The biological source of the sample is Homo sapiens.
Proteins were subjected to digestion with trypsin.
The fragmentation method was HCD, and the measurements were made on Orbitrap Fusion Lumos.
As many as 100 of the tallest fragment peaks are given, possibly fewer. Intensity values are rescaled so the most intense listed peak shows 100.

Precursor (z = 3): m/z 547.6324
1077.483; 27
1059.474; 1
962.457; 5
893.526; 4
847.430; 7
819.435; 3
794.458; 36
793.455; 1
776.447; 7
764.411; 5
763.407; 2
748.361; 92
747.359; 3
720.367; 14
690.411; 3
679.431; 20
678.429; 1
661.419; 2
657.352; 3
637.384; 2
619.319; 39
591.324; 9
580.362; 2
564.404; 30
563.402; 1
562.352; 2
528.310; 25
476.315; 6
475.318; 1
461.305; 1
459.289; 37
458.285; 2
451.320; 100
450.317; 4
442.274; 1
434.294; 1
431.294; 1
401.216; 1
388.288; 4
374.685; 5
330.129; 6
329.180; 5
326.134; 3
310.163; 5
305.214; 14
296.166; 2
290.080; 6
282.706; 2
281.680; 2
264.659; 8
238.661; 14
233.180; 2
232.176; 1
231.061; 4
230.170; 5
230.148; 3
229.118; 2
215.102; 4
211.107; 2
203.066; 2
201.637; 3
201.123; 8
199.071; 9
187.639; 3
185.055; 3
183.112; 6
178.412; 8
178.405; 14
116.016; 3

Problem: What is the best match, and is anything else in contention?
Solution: (+304.21)-PGC(+57.02)EVDDLK(+304.21) [confident]

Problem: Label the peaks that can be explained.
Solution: {"y(1)": 451.320, "y(2)": 564.404, "y(2)++": 282.706, "y(3)": 679.431, "y(4)": 794.458, "y(5)": 893.526, "b(2)": 459.289, "b(3)": 619.319, "b(4)": 748.361, "b(5)": 847.430, "b(6)": 962.457, "b(7)": 1077.483, "y(1)-NH3": 434.294, "y(3)-H2O": 661.419, "y(4)-H2O": 776.447, "b(7)-H2O": 1059.474, "a(2)": 431.294, "a(3)": 591.324, "a(4)": 720.367, "a(5)": 819.435, "internal EV-CO": 201.123, "internal DD-CO": 203.066, "internal EV-H2O": 211.107, "internal VD": 215.102, "internal EV": 229.118, "internal DD": 231.061, "internal C(+57.02)E": 290.080, "internal VDD": 330.129, "whole tag": 305.214}

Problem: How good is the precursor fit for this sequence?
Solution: +1.0 ppm, based on a calculated m/z of 547.6318.

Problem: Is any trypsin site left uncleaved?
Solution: No missed cleavages.

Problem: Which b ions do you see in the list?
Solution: b2, b3, b4, b5, b6 and b7.